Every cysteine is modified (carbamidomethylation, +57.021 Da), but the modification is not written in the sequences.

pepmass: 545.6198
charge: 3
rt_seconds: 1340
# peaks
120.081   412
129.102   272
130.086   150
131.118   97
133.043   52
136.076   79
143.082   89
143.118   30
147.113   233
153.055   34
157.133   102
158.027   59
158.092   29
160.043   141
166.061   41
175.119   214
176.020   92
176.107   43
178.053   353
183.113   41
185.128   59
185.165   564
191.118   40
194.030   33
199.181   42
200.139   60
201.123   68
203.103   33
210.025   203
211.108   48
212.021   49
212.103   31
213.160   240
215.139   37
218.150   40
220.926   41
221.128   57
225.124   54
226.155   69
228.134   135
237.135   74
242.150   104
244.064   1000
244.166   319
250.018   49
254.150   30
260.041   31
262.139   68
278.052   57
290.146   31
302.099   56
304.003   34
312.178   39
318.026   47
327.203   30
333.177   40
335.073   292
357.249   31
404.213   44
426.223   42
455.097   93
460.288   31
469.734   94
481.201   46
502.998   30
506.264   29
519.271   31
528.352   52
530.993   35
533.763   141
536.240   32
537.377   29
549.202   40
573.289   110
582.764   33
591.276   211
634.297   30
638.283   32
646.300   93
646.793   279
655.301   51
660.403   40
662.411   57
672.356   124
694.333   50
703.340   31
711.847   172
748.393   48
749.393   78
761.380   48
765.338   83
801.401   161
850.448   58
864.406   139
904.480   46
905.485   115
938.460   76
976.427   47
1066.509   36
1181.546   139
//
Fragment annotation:
175.119 → y1 +R
312.178 → y2 +H
426.223 → y3 +N
573.289 → y4 +F
672.356 → y5 +V
801.401 → y6 +E
938.460 → y7 +H
469.734 → y7^2+
1066.509 → y9 +GA
533.763 → y9^2+
1181.546 → y10 +N(deam)
591.276 → y10^2+
655.301 → y11^2+ +Q
711.847 → y12^2+ +L
761.380 → y13^2+ +V
213.160 → b2 +IV
158.092 → y1-17
582.764 → y10-17^2+
646.300 → y11-18^2+
646.793 → y11-17^2+
703.340 → y12-17^2+
185.165 → a2
120.081 → imm F
Peptide call: IVLQN(deam)GAHEVFNHR (confident, 99%)
Modifications: deamidation on N5
Theoretical neutral mass: 1633.8325 Da
Backbone bonds with an ion: 12 of 13
Organism: Homo sapiens
Stretches of unproven order: G6-A7

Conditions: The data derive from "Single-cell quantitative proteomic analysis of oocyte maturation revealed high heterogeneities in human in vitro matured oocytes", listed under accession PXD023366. organism=Homo sapiens. Recorded for this sample: material: oocyte (single cell); time: metaphase II; treatment: in vitro maturation. Digestion was done with trypsin. Acquired on Q Exactive HF with HCD.